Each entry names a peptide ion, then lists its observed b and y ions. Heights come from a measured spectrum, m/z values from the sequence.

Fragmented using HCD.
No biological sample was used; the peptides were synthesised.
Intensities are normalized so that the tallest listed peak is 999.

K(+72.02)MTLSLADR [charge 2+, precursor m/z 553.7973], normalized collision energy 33
175.1190; 269 <y1>,
290.1459; 22 <y2>,
332.1638; 157 <b2>,
361.1830; 66 <y3>,
433.2115; 185 <b3>,
474.2671; 76 <y4>,
546.2956; 9 <b4>,
561.2991; 295 <y5>,
674.3832; 238 <y6>,
775.4308; 999 <y7>,
906.4713; 302 <y8>

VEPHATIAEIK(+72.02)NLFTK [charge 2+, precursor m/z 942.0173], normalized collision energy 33
147.1128; 210 <y1>,
229.1183; 275 <b2>,
248.1605; 449 <y2>,
395.2289; 439 <y3>,
463.2299; 304 <b4>,
508.3130; 174 <y4>,
534.2671; 287 <b5>,
622.3559; 395 <y5>,
631.3430; 61 <b11++>,
635.3148; 194 <b6>,
744.9065; 35 <b13++>,
748.3988; 133 <b7>,
779.4354; 398 <y13++>,
822.4720; 386 <y6>,
827.9618; 707 <y14++>,
892.4831; 29 <y15++>,
935.5560; 236 <y7>,
948.4785; 240 <b9>,
1061.5626; 229 <b10>,
1064.5986; 274 <y8>,
1135.6357; 846 <y9>,
1248.7198; 413 <y10>,
1261.6787; 123 <b11>,
1349.7675; 908 <y11>,
1375.7216; 106 <b12>,
1420.8046; 999 <y12>,
1488.8057; 59 <b13>,
1557.8635; 155 <y13>,
1635.8740; 40 <b14>,
1654.9163; 112 <y14>

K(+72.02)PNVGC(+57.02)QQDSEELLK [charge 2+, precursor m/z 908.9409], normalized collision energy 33
147.1128; 464 <y1>,
260.1969; 480 <y2>,
298.1761; 683 <b2>,
373.2809; 275 <y3>,
412.2191; 999 <b3>,
502.3235; 273 <y4>,
511.2875; 685 <b4>,
568.3090; 101 <b5>,
631.3661; 117 <y5>,
718.3981; 418 <y6>,
833.4251; 250 <y7>,
856.3982; 55 <b7>,
961.4836; 215 <y8>,
1089.5422; 193 <y9>,
1306.5944; 314 <y11>

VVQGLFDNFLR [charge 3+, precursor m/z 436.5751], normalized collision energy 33
175.1190; 335 <y1>,
199.1441; 116 <b2>,
288.2030; 127 <y2>,
406.2085; 43 <y6++>,
435.2714; 35 <y3>,
555.2905; 999 <y9++>,
604.8248; 696 <y10++>